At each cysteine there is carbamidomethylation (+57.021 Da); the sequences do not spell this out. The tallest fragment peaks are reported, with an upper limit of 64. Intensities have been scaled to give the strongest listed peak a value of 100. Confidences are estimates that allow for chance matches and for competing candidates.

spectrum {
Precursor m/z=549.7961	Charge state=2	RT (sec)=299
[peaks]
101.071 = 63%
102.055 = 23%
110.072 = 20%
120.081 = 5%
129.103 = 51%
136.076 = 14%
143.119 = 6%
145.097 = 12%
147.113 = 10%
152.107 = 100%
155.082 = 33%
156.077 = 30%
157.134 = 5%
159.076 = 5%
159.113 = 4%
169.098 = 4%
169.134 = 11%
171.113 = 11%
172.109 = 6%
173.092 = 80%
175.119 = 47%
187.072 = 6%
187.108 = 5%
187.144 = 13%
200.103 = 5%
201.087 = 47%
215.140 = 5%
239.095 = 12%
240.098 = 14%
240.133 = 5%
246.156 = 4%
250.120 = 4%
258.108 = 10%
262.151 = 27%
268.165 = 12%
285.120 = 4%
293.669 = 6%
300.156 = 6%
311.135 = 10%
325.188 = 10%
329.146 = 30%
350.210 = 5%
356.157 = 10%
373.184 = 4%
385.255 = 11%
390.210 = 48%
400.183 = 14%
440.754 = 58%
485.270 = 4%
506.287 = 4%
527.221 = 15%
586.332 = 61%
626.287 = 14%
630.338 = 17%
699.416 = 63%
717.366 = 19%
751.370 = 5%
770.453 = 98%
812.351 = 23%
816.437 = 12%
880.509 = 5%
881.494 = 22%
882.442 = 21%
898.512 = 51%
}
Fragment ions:
m/z 770.453: y6
m/z 173.092: a2
m/z 101.071: imm. Q
m/z 699.416: y5
m/z 586.332: y4
m/z 440.754: y7-H2O++
m/z 898.512: y7
m/z 390.210: y3
m/z 175.119: y1
m/z 201.087: b2
m/z 329.146: b3
m/z 262.151: y2
m/z 102.055: imm. E
m/z 240.098: int EQ-H2O
m/z 400.183: b4
m/z 258.108: int EQ
m/z 325.188: int K[+68.0262]Q
m/z 311.135: b3-H2O
m/z 172.109: int QA-CO
m/z 293.669: y4++
m/z 350.210: y5++
m/z 880.509: y7-H2O
m/z 200.103: int QA
m/z 373.184: y3-NH3
Peptide matches:
1) AEQALK[+68.0262]QSR - strong, 90%
PTMs: crotonylation on K6
Elemental formula: C46H79N15O16
Calculated monoisotopic mass: 1097.5829 Da
Bond coverage: 7 of 8
Organism: Escherichia coli
Neutral mass: 1097.578 Da
Stretches of unproven order: A1-E2

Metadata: Sample source (organism): Escherichia coli. Proteins were digested with trypsin. Acquired on Q Exactive with HCD.